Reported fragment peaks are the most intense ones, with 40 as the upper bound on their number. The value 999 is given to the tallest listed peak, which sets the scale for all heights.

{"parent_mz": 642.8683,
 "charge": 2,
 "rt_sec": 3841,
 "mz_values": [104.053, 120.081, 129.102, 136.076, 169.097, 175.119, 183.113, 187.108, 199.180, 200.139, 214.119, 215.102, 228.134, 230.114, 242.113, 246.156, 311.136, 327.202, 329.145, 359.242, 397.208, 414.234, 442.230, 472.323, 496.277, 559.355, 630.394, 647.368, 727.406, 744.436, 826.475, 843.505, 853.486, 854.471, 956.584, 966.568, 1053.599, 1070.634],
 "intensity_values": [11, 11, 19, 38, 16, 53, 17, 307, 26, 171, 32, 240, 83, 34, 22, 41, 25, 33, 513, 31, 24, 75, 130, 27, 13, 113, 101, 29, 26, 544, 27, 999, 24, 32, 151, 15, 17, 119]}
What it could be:
1) DVNIVNASLIAR 99%
Theoretical neutral mass: 1283.7197 Da | Precursor error: +1.8 ppm | Intensity explained: 92% | Protein: D-3-phosphoglycerate dehydrogenase (SMACR_03452, A0A8S8ZXM4) | Position in protein: 458-469
Peaks accounted for:
y1: 175.119
y2: 246.156
y3: 359.242
y4: 472.323
y5: 559.355
y6: 630.394
y7: 744.436
y8: 843.505
y9: 956.584
y10: 1070.634
b2: 215.102
b3: 329.145
b4: 442.230
y7-NH3: 727.406
y8-NH3: 826.475
y10-NH3: 1053.599
b3-H2O: 311.136
a2: 187.108
a4: 414.234
internal NI-CO: 200.139
internal VN: 214.119
internal NI: 228.134
internal VNI: 327.202

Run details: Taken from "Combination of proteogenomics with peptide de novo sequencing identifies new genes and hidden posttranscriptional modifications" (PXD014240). The sample comes from Sordaria macrospora. Conditions of this sample: strain: R19027 (wild type); genotype: wild type; genome: PRJNA391581; material: mycelium; time: 7 days; medium: BMM liquid medium; method: trypsin digestion, pH 8. Proteins were cut into peptides with trypsin.